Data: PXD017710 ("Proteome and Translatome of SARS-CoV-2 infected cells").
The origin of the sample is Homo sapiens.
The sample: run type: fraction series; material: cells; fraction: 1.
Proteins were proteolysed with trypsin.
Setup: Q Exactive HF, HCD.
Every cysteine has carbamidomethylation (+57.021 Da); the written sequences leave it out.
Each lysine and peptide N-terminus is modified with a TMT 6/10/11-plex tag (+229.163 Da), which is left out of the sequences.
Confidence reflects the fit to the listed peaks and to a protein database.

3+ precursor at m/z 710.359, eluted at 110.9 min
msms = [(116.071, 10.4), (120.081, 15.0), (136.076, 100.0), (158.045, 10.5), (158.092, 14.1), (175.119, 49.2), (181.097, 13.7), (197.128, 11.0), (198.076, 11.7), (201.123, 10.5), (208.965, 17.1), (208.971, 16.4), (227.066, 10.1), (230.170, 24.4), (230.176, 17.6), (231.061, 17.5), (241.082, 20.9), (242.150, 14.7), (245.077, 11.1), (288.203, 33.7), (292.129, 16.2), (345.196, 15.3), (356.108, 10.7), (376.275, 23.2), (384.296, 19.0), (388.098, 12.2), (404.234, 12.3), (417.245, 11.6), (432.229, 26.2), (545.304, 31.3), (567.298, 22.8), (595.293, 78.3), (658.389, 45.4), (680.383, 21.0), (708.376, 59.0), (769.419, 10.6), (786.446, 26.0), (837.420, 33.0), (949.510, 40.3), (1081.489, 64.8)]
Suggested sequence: DSYLEEDVYQLQELR - 99%
Elemental formula: C91[13C]4H146N21[15N]O33; Theoretical neutral mass: 2128.0527 Da; Cleavages seen: 13 of 14; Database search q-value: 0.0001; From protein: Microtubule cross-linking factor 1 (MTCL1, Q9Y4B5); Position in protein: 366-380; Protein's organism: Homo sapiens; Order taken from the database: E6-D7
Assignments: immonium Y 136.076 | y1-17 158.092 | y1 175.119 | int ED-18 227.066 | tag ion 230.170 | int QL 242.150 | int ED 245.077 | y2 288.203 | int YQ 292.129 | b1 345.196 | a2 404.234 | y3 417.245 | b2 432.229 | y4 545.304 | a3 567.298 | b3 595.293 | y5 658.389 | a4 680.383 | b4 708.376 | y6-17 769.419 | y6 786.446 | b5 837.420 | y7 949.510 | b7 1081.489